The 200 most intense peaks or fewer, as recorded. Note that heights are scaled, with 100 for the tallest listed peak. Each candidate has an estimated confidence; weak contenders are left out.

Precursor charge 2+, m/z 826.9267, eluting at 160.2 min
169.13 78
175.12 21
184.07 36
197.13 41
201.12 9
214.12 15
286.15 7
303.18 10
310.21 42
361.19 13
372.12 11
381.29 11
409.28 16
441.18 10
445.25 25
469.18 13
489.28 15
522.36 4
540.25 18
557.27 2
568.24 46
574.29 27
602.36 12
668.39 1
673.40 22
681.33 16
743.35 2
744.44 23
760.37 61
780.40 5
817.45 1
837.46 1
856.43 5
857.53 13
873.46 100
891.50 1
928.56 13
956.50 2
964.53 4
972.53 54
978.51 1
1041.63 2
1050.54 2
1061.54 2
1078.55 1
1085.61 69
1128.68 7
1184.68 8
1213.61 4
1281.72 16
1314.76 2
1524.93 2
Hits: {"C(pyrocam)EVPVLVLWEAAQR": "70%"}
Fragment assignments:
169.13,internal VP-CO
175.12,y1
197.13,internal VP
286.15,y2-NH3
303.18,y2
310.21,internal PVL
372.12,b3
409.28,internal VPVL
441.18,a4
445.25,y4
469.18,b4
522.36,internal PVLVL
540.25,a5
557.27,y5-NH3
568.24,b5
574.29,y5
681.33,b6
743.35,y6-NH3
760.37,y6
780.40,b7
856.43,y7-NH3
873.46,y7
972.53,y8
1061.54,b9-H2O
1085.61,y9
1184.68,y10
1281.72,y11

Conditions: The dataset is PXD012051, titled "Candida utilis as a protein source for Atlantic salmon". Organism: Salmo salar. Experimental condition: material: blood plasma. For digestion, trypsin was used. Measurements were performed with Q Exactive as the instrument.